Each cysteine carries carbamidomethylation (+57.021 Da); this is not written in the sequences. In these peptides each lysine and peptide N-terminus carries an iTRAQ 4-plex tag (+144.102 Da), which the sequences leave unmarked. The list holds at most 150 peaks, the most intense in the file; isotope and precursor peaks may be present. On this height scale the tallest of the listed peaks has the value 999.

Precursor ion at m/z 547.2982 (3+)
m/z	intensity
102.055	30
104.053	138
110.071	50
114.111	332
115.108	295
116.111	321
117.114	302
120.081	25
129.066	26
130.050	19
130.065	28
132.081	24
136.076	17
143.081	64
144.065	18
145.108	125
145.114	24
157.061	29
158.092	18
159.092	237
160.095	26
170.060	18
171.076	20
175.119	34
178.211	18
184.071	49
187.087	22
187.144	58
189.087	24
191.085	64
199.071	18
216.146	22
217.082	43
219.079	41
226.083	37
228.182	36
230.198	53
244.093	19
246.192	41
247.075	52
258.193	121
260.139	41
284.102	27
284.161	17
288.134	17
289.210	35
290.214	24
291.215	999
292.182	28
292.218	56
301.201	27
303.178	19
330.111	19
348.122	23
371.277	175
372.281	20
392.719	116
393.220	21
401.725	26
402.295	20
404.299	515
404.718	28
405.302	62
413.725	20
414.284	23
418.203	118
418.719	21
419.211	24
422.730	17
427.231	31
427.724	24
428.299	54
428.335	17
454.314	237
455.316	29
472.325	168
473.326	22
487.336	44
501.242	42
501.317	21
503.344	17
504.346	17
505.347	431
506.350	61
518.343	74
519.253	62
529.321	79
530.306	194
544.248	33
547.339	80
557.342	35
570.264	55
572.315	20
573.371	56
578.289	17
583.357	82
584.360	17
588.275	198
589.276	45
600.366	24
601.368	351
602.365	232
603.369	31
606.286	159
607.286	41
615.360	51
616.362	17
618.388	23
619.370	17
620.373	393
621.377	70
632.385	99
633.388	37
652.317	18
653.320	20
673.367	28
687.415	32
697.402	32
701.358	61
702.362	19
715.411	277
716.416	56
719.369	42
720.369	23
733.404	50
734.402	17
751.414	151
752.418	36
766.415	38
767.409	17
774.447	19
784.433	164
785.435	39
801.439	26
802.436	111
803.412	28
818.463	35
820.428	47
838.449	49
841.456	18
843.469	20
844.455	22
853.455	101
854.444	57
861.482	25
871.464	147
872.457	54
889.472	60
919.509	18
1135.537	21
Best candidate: LLTENSSMDTLK
P(correct): 99%
Chemical formula: C64[13C]6H122N16[15N]2O24S | Precursor error: -0.9 ppm | Cleavages seen: 11 of 11 | Protein: Tektin-5 (Tekt5, G5E8A8) | Residues: 163-174 | Species: Mus musculus | Observed mass: 1638.873 Da
Fragment ions: 291.215 y1, 404.299 y2, 505.347 y3, 620.373 y4, 751.414 y5, 838.449 y6, 258.193 b1, 371.277 b2, 472.325 b3, 601.368 b4, 715.411 b5, 802.436 b6, 889.472 b7, 1135.537 b9, 487.336 y3-18, 602.365 y4-18, 733.404 y5-18, 820.428 y6-18, 454.314 b3-18, 583.357 b4-18, 697.402 b5-18, 784.433 b6-18, 871.464 b7-18, 230.198 a1, 573.371 a4, 687.415 a5, 774.447 a6, 861.482 a7, 189.087 internal DT-28, 191.085 internal SM-28, 199.071 internal DT-18, 217.082 internal DT, 219.079 internal SM, 226.083 internal EN-18, 244.093 internal EN, 247.075 internal MD, 330.111 internal MDT-18, 348.122 internal MDT, 102.055 E immonium, 104.053 M immonium, 145.108 cleaved tag, 114.111 reporter, 115.108 reporter, 116.111 reporter, 117.114 reporter, 292.218 y1 isotope, 372.281 b2 isotope, 405.302 y2 isotope, 455.316 b3-18 isotope, 473.326 b3 isotope, 506.350 y3 isotope, 584.360 b4-18 isotope, 603.369 y4-18 isotope, 621.377 y4 isotope, 716.416 b5 isotope, 734.402 y5-18 isotope, 752.418 y5 isotope, 785.435 b6-18 isotope

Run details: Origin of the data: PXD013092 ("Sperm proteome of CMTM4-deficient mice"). Origin (species): Mus musculus. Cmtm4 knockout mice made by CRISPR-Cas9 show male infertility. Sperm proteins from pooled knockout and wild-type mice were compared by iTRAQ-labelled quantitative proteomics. Sample details: material: sperm; itraq mix: Cmtm4 knockout and wild type. Digested with trypsin. Source instrument: Q Exactive.